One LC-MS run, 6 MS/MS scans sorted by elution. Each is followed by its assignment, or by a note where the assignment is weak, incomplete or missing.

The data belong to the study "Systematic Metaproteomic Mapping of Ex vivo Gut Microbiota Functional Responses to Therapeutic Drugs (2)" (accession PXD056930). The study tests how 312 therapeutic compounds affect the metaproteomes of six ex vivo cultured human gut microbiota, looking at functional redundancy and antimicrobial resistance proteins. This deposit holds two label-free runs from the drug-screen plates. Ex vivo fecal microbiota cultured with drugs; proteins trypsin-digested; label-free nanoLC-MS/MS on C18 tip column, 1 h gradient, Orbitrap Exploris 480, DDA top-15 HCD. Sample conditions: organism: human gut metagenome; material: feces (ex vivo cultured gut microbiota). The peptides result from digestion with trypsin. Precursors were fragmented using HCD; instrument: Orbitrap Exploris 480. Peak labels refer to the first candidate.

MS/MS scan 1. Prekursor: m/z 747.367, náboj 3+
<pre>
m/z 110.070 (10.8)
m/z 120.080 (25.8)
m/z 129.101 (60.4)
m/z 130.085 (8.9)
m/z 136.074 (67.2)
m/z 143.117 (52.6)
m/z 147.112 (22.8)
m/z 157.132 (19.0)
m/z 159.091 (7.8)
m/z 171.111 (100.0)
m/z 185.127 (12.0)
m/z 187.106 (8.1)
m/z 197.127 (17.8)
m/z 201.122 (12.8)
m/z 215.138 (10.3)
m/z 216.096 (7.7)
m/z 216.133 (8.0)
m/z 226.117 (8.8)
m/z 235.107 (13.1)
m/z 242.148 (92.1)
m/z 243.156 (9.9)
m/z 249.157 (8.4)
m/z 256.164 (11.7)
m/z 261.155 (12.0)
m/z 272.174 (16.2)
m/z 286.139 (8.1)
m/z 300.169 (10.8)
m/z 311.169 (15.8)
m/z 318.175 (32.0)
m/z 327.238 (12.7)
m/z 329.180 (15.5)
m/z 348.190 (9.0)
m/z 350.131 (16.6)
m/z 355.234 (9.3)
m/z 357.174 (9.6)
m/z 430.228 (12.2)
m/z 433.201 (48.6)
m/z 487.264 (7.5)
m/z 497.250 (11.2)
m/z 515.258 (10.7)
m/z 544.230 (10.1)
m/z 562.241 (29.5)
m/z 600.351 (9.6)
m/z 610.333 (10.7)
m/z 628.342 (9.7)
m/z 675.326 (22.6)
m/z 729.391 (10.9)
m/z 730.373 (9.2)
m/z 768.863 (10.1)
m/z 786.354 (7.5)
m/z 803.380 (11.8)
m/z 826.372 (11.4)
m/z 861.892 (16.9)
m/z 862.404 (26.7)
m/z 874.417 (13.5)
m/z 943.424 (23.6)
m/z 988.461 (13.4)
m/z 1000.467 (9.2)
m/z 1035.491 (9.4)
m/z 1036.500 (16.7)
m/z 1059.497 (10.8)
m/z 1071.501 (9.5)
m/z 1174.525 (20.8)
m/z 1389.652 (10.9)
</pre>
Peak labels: 120.08 is imm. F, 129.10 is y(1)-H2O, 130.09 is y(1)-NH3, 136.07 is imm. Y, 143.12 is a(2), 147.11 is y(1), 157.13 is int. AL-CO, 171.11 is b(2), 185.13 is int. AL, 216.13 is int. SK, 235.11 is int. YA, 242.15 is b(3), 256.16 is int. AAL, 261.16 is y(2), 318.18 is y(3), 327.24 is a(4), 348.19 is int. ALY, 350.13 is int. YAD, 355.23 is b(4), 433.20 is y(4), 544.23 is y(5)-H2O, 562.24 is y(5), 675.33 is y(6), 768.86 is y(14)++, 786.35 is y(7)-NH3, 803.38 is y(7), 826.37 is y(15)++, 861.89 is y(16)++, 874.42 is y(8), 943.42 is y(17)++, 988.46 is y(9), 1035.49 is y(19)++, 1059.50 is y(10), 1174.53 is y(11), 1389.65 is y(13)
Call: VAALYADFSKDANAQIEN[Deamidated]GNK
Confidence in the match: secure, 99%
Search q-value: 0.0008

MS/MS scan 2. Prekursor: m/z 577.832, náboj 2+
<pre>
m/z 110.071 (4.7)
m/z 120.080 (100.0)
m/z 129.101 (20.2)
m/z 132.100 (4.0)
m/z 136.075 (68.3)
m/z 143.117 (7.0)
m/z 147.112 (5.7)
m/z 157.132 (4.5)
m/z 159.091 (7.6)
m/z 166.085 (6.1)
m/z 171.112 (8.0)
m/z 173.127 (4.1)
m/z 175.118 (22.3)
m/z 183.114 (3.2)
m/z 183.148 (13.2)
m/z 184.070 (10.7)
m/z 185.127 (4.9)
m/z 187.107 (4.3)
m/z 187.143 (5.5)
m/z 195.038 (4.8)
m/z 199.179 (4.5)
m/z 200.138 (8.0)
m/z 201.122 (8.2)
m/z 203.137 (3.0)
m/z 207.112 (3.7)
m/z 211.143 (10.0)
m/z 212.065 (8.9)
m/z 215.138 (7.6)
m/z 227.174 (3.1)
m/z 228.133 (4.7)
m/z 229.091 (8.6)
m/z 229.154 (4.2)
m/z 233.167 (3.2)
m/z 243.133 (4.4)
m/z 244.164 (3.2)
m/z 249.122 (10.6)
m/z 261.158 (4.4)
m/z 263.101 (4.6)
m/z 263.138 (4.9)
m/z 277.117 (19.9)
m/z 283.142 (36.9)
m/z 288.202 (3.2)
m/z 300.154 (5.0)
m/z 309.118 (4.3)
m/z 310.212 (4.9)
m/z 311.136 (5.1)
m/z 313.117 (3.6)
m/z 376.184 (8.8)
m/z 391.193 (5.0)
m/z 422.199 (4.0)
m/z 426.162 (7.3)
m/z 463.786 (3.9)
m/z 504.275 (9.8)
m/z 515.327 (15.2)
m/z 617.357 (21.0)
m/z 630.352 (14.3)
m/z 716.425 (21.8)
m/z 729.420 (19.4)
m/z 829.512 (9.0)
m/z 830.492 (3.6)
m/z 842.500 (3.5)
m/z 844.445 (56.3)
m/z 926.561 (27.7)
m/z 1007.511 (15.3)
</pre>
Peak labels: 175.12 is y(1), 212.07 is b(2)-NH3, 229.09 is b(2), 309.12 is b(3)-NH3, 391.19 is y(3), 422.20 is b(4)-NH3, 463.79 is y(8)++, 504.28 is y(4), 617.36 is y(5), 716.43 is y(6), 829.51 is y(7), 926.56 is y(8)
Call: NNPLVLITDR
Confidence in the match: secure, 99%
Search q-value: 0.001
Peptide ends: one end was not made by the enzyme

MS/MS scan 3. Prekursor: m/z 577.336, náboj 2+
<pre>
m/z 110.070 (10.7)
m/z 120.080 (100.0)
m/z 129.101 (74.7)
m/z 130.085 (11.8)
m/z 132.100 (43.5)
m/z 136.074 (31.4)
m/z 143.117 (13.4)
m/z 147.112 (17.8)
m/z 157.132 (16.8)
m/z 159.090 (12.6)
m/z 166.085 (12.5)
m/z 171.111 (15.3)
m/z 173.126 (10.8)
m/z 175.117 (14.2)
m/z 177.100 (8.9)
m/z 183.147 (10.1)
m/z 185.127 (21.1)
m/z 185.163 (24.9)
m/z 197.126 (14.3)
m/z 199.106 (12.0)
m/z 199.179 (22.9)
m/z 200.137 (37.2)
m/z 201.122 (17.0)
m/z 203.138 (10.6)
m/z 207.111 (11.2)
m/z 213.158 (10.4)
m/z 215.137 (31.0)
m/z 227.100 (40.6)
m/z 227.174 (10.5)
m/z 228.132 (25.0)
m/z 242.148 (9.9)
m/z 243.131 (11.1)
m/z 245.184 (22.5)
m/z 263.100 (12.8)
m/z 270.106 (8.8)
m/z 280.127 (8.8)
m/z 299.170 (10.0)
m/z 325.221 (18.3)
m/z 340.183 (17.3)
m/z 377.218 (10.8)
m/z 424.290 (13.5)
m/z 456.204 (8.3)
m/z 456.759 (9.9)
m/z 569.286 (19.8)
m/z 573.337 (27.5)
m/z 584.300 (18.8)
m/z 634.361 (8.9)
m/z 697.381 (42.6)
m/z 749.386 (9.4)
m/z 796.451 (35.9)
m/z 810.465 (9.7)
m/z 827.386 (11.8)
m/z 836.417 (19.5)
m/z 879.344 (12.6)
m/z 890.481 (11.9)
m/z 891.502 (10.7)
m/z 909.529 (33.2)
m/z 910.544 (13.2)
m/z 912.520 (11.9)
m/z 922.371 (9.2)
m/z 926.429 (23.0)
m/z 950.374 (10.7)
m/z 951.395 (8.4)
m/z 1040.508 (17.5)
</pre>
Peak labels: 242.15 is b(3), 377.22 is y(3), 456.76 is y(8)++, 573.34 is y(5), 912.52 is y(8)
Call: GALPEIPVKVM
Confidence in the match: outside chance, 25%

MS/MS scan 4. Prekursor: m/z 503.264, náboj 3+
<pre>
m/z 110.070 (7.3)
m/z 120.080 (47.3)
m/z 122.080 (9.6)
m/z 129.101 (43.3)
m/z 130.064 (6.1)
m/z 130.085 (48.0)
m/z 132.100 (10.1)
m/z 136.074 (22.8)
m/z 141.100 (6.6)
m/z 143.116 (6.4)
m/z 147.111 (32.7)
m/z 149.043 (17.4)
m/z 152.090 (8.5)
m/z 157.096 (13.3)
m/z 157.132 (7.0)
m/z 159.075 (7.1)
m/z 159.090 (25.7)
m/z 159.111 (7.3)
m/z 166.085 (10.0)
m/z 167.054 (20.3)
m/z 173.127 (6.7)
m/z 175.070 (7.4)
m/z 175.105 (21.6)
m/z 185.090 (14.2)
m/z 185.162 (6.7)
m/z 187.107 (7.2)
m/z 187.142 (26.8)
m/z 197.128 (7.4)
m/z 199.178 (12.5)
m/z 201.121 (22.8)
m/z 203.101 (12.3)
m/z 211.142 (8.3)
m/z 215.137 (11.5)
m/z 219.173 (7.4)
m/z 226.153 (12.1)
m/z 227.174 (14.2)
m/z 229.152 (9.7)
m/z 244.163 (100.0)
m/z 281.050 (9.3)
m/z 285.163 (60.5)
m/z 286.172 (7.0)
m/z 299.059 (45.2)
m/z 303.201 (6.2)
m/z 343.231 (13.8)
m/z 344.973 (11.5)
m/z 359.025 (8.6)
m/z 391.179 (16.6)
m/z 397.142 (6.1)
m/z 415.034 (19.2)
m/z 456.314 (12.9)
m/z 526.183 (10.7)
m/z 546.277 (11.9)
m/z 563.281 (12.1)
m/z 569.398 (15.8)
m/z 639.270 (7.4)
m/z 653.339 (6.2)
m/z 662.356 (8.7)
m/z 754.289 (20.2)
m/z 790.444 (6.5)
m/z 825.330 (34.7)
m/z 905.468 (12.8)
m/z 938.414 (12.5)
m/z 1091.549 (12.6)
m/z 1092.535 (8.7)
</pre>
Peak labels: 129.10 is y(1)-H2O, 130.09 is y(1)-NH3, 147.11 is y(1), 159.09 is imm. W, 175.11 is a(2), 185.09 is b(2)-H2O, 203.10 is b(2), 229.15 is y(2)-NH3, 286.17 is y(3)-NH3, 303.20 is y(3), 546.28 is y(9)++, 563.28 is y(5), 653.34 is y(11)++, 662.36 is y(6), 790.44 is y(7), 905.47 is y(8), 1091.55 is y(9)
Call: TTTLWDKVMEGVK
Confidence in the match: secure, 99%
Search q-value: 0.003
Peptide ends: one end was not made by the enzyme

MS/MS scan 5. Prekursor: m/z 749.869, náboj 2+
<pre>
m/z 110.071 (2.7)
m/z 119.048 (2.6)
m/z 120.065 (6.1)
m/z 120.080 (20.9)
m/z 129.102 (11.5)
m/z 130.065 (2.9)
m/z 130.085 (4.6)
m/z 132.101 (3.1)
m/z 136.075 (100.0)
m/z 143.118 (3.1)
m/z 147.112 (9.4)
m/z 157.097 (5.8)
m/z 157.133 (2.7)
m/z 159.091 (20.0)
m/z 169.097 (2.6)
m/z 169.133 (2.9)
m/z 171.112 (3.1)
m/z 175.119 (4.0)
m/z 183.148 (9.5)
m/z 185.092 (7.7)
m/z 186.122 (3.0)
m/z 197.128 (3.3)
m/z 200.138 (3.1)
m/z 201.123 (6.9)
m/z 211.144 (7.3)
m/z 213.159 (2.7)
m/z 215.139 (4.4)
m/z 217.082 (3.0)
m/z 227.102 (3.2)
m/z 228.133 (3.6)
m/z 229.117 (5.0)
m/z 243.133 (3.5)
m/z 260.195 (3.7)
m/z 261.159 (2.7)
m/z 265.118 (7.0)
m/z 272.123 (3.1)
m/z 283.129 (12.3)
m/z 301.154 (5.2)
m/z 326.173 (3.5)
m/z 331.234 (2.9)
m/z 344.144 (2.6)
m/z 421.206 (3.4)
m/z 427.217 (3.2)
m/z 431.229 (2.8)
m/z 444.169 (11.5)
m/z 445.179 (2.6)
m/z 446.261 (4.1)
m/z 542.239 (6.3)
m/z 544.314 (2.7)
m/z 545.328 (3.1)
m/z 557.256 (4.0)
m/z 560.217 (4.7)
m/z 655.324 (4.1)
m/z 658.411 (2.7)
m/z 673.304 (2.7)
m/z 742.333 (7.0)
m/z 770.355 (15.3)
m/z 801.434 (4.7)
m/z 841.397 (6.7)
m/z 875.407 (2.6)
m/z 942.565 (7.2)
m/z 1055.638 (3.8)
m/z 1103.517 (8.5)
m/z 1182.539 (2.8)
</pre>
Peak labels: 120.07 is y(1), 136.08 is imm. Y, 143.12 is a(2), 171.11 is b(2), 265.12 is y(2)-H2O, 283.13 is y(2), 344.14 is int. DDL, 427.22 is int. PITD, 431.23 is b(4), 544.31 is b(5), 655.32 is int. PITDDL, 875.41 is b(8), 1103.52 is b(10)
Call: LGYPITDDLDIYT
Confidence in the match: probable, 90%
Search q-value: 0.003
Peptide ends: one end was not made by the enzyme

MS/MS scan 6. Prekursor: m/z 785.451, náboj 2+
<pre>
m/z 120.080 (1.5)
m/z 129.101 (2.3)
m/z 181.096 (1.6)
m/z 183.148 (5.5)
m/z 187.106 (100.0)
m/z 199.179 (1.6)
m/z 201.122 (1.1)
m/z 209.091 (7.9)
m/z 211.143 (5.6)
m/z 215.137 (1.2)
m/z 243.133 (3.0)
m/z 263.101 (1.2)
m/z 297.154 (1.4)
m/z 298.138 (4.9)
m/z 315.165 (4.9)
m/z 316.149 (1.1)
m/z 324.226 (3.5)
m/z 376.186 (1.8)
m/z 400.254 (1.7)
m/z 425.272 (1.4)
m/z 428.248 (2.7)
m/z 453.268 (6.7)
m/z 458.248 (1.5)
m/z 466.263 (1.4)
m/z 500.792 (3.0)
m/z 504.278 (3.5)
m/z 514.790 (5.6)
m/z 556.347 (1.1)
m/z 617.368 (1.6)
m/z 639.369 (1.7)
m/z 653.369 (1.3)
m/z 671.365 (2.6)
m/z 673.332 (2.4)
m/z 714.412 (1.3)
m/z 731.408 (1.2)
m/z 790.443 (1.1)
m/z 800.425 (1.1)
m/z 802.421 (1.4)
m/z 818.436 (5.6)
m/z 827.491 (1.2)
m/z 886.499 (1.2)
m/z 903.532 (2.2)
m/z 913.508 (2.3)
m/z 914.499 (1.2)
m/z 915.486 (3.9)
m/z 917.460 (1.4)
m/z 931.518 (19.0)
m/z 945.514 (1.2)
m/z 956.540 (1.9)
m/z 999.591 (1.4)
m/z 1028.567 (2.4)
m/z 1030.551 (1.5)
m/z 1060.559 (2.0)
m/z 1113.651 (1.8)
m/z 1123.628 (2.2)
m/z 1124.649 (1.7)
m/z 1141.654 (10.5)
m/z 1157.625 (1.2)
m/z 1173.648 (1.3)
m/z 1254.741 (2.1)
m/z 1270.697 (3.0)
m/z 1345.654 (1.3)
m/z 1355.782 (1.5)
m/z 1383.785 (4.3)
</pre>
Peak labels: 120.08 is imm. F, 183.15 is int. LP-CO, 187.11 is y(2), 201.12 is b(2), 211.14 is int. LP, 215.14 is int. LE-CO, 243.13 is int. LE, 263.10 is int. DF, 297.15 is b(3)-H2O, 298.14 is b(3)-NH3, 315.17 is b(3), 316.15 is y(3), 324.23 is int. LPI, 376.19 is int. DFL, 400.25 is a(4), 428.25 is b(4), 453.27 is int. PILE, 466.26 is b(8)++, 504.28 is int. LKDF, 514.79 is b(9)++, 556.35 is b(5), 639.37 is y(6), 671.37 is b(6), 790.44 is a(7), 800.43 is b(7)-H2O, 818.44 is b(7), 913.51 is b(8)-H2O, 914.50 is b(8)-NH3, 931.52 is b(8), 1028.57 is b(9), 1141.65 is b(10), 1254.74 is b(11), 1355.78 is a(12), 1383.79 is b(12)
Call: ISNLKDFLPILEPA
Confidence in the match: secure, 99%
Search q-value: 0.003
Peptide ends: one end was not made by the enzyme